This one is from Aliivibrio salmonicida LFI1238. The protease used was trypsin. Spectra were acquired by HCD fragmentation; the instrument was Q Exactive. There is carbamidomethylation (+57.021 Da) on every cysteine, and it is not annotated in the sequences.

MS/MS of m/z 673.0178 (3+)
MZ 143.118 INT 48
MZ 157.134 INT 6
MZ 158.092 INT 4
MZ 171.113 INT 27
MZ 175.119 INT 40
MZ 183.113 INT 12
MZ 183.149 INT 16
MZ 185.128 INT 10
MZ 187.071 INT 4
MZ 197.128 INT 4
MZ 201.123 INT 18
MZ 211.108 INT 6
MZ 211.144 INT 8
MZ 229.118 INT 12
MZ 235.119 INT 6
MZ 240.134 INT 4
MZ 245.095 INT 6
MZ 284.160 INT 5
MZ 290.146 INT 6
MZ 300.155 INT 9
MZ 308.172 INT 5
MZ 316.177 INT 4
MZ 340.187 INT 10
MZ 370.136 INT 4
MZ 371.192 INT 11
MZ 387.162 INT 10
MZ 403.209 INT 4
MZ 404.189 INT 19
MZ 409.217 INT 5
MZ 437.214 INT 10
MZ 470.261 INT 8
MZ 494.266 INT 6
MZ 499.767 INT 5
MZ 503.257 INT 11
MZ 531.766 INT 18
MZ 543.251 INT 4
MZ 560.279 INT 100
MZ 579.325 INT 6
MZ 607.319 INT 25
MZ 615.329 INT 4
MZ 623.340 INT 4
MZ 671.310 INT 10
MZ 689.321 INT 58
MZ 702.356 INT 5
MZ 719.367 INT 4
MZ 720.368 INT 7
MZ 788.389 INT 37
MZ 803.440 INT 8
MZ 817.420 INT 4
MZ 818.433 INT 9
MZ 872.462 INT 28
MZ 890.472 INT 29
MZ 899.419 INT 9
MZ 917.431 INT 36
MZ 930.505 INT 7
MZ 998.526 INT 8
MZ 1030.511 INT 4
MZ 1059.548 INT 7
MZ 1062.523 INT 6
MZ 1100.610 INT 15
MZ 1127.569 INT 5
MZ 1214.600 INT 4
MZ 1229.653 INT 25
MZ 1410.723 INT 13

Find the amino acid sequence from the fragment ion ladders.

The precursor at m/z 673.0178 with charge 3+ has a neutral mass of 2016.032 Da.

Take water plus a proton (19.018) as the start and read the y series from the C-terminus:
y1 175.119: +156.101 = R
y2 290.146: +115.027 = D
y3 404.189: +114.043 = N
y4 503.257: +99.068 = V
y5 560.279: +57.022 = G
y6 689.321: +129.042 = E
y7 788.389: +99.068 = V
y8 917.431: +129.042 = E
y9 1030.511: +113.080 = L/I
y10 1127.569: +97.058 = P
y11 1214.600: +87.031 = S
y13 1410.723: +196.123 = maybe P + V; order not shown
Delta mass, final y ion to intact peptide (MH+): 606.32 = an open gap

Series: b; read from: N-terminus; start: a proton (1.007):
b2 171.113: +170.106 = maybe A + V, or G + L/I; order not shown
b3 300.155: +129.042 = E
b4 371.192: +71.037 = A
b5 470.261: +99.069 = V
b6 607.319: +137.058 = H
b8 803.440: +196.121 = maybe P + V; order not shown
b9 890.472: +87.032 = S
b11 1100.610: +210.138 = maybe L/I + P; order not shown
b12 1229.653: +129.043 = E

That gives {170.106}EAVH{196.121}SPLEVEGVNDR; these steps do not settle the rest. Read L as L or I.

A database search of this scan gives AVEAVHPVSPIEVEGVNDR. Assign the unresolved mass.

AV weighs 170.106, for the gap of 170.106.
PV weighs 196.121, for the gap of 196.121.
Its calculated mass is 2016.028 Da, and the precursor gives 2016.032.

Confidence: confident, 99%
What each peak is:
- a2, 143.118
- y1-NH3, 158.092
- b2, 171.113
- y1, 175.119
- PI-CO internal, 183.149
- EG internal, 187.071
- PV internal, 197.128
- VE-CO internal, 201.123
- VE-H2O internal, 211.108
- PI internal, 211.144
- VE internal, 229.118
- HP internal, 235.119
- PVS internal, 284.160
- y2, 290.146
- b3, 300.155
- AVH internal, 308.172
- PIE internal, 340.187
- b4, 371.192
- y3-NH3, 387.162
- y3, 404.189
- EAVH internal, 437.214
- b5, 470.261
- b10 2+, 494.266
- y4, 503.257
- y5-NH3, 543.251
- y5, 560.279
- a6, 579.325
- b6, 607.319
- b12 2+, 615.329
- PVSPIE internal, 623.340
- y6-H2O, 671.310
- y6, 689.321
- y7, 788.389
- b8, 803.440
- b9-H2O, 872.462
- b9, 890.472
- y8-H2O, 899.419
- y8, 917.431
- y9, 1030.511
- b11, 1100.610
- y10, 1127.569
- y11, 1214.600
- b12, 1229.653
- y13, 1410.723